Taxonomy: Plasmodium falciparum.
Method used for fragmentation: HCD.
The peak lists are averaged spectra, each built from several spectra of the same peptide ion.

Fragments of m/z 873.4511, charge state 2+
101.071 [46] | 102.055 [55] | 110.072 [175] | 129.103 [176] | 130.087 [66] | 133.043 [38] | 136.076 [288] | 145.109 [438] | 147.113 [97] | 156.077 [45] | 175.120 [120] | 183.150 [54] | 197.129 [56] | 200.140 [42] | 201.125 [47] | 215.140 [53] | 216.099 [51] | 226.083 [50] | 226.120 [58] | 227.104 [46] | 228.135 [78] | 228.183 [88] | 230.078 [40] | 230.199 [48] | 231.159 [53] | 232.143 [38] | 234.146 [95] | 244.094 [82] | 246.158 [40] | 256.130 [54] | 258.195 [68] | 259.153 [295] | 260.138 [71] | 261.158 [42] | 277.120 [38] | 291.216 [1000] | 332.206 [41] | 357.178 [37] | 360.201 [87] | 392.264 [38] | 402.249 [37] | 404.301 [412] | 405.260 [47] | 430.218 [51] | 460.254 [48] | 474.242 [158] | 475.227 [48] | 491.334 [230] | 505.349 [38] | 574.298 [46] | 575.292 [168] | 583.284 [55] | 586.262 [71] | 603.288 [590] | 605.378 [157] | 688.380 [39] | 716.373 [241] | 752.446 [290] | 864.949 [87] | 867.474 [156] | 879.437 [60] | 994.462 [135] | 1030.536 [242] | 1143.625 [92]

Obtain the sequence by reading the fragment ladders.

Precursor (2+) at m/z 873.4511: neutral mass 1744.888 Da.

From a start of water plus a proton (19.018), the y ions read from the C-terminal end:
y1 291.216: +272.198 = K(+144.10)
y2 404.301: +113.085 = L/I
y3 491.334: +87.033 = S
y4 605.378: +114.044 = N
y5 752.446: +147.068 = F
y6 867.474: +115.028 = D
y7 1030.536: +163.062 = Y
y8 1143.625: +113.089 = L/I
MH+ minus the last y ion: 602.27 = a stretch of undetermined residues

b ions: N-terminus first, starting mass one proton (1.007):
b1 259.153: +258.146 = N with the terminal +144.10
b2 360.201: +101.048 = T
b3 474.242: +114.041 = N
b4 603.288: +129.046 = E
b5 716.373: +113.085 = L/I
b6 879.437: +163.064 = Y
b7 994.462: +115.025 = D

The assignment is (+144.10)-NTNEIYDFNSLK(+144.10), and calculation gives its mass as 1744.888 Da. These steps cannot tell L from I.

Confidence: confident
Fragment matches: 102.055 -> imm. E, 136.076 -> imm. Y, 145.109 -> intact tag, 201.125 -> int. SL, 216.099 -> int. TN, 226.083 -> int. NE-H2O, 231.159 -> a1, 244.094 -> int. NE, 259.153 -> b1, 291.216 -> y1, 332.206 -> a2, 357.178 -> int. NEI, 360.201 -> b2, 404.301 -> y2, 474.242 -> b3, 491.334 -> y3, 575.292 -> a4, 586.262 -> b4-NH3, 603.288 -> b4, 605.378 -> y4, 688.380 -> a5, 716.373 -> b5, 752.446 -> y5, 864.949 -> precursor-NH3++, 867.474 -> y6, 879.437 -> b6, 994.462 -> b7, 1030.536 -> y7, 1143.625 -> y8